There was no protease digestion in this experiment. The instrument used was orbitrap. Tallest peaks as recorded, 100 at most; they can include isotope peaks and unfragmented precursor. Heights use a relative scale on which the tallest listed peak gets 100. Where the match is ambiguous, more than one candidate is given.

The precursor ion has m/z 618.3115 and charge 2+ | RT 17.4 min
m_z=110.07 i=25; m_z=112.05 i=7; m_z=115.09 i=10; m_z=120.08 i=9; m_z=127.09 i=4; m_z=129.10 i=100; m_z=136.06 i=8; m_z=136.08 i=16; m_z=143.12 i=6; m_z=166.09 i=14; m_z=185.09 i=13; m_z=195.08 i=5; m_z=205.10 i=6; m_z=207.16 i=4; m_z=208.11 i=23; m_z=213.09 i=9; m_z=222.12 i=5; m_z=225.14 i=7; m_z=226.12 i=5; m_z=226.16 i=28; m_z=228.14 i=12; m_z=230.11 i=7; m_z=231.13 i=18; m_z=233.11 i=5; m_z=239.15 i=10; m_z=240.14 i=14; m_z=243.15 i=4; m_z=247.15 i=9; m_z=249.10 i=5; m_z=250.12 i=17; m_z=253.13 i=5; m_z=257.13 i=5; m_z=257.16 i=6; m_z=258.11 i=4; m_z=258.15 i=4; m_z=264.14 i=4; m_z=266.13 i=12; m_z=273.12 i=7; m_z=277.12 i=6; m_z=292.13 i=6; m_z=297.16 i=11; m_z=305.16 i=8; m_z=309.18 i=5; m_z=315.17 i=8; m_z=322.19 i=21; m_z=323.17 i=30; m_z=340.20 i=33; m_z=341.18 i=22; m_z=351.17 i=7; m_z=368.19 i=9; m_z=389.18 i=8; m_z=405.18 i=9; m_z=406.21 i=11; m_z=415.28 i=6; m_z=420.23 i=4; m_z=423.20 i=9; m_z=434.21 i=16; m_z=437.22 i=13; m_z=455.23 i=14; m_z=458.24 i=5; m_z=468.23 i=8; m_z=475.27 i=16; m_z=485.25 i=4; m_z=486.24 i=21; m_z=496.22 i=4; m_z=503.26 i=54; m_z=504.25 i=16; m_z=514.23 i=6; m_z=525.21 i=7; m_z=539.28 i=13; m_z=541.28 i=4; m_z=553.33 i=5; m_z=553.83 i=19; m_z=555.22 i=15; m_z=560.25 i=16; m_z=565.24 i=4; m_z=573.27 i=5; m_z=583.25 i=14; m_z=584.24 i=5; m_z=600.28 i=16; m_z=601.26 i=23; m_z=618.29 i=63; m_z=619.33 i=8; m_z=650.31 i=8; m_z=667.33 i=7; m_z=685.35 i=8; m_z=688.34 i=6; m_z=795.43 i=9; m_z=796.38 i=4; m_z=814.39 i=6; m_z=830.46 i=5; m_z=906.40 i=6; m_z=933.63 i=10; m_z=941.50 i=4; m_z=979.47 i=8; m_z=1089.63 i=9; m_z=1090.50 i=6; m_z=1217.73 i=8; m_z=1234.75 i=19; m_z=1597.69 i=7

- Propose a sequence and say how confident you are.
  KQYQKHQEF - 99%

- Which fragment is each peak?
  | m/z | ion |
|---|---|
| 166.09 | y1 +F |
| 560.25 | y4 +HQE |
| 688.34 | y5 +K |
| 979.47 | y7 +YQ |
| 257.16 | b2 +KQ |
| 420.23 | b3 +Y |
| 941.50 | b7 |
| 277.12 | y2-H2O |
| 405.18 | y3-H2O |
| 1090.50 | y8-NH3 |
| 239.15 | b2-H2O |
| 240.14 | b2-NH3 |
| 795.43 | b6-H2O |
| 110.07 | imm H |
| 120.08 | imm F |
| 136.08 | imm Y |

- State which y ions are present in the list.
  y1, y4, y5 and y7.

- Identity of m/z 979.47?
  It is y7 at m/z 979.47: the last 7 residues (YQKHQEF), charge 1+.

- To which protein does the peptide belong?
  G patch domain-containing protein 8 (GPATCH8, Q9UKJ3), residues 143 to 151.

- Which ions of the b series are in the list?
  b2, b3 and b7.